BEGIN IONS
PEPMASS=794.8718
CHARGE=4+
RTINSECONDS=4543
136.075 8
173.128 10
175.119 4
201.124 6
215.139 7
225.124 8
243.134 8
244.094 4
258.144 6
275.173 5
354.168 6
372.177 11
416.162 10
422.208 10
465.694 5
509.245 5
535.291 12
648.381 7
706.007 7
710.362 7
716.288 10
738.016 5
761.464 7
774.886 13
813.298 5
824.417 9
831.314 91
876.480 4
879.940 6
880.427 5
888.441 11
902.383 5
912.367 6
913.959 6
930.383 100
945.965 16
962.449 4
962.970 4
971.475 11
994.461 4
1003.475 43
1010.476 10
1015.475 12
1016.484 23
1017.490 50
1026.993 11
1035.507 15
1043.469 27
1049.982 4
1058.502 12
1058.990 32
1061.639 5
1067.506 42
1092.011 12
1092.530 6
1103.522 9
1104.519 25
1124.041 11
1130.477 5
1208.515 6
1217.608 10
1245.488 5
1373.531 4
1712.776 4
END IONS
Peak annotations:
- 244.094: internal QD
- 258.144: y2-NH3
- 275.173: y2
- 416.162: b7++
- 422.208: y3
- 465.694: b8++
- 535.291: y4
- 648.381: y5
- 710.362: y11++
- 716.288: b6
- 761.464: y6
- 774.886: y12++
- 813.298: b7-H2O
- 824.417: y13++
- 831.314: b7
- 876.480: y7
- 879.940: y14-NH3++
- 888.441: y14++
- 902.383: a8
- 912.367: b8-H2O
- 913.959: y15-CH4SO++
- 930.383: b8
- 945.965: y15++
- 971.475: y16-CH4SO++
- 994.461: y16-H2O++
- 1003.475: y16++
- 1015.475: a9
- 1016.484: y25+++
- 1035.507: y17-CH4SO++
- 1043.469: b9
- 1058.502: y17-H2O++
- 1058.990: y17-NH3++
- 1067.506: y17++
- 1124.041: y18++
- 1208.515: b20++
Rank 1: ERGEEDDVIQDDQVEEREEDLLLM[Oxidation]QK [near certain]
Modified residues: oxidation on M24
Formula: C129H210N36O55S
Calculated monoisotopic mass: 3175.4463 Da
Mass error: +3.7 ppm
Cleavages seen: 17 of 25
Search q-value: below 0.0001
Residues whose order the peaks leave open: R2-D6, E16-E19, Q25-K26

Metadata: Sampled organism(s): Toxoplasma gondii ME49. The sample: strain: ME49; extract: in-gel tryptic digest. Protease used: trypsin. Which instrument? Orbitrap Eclipse.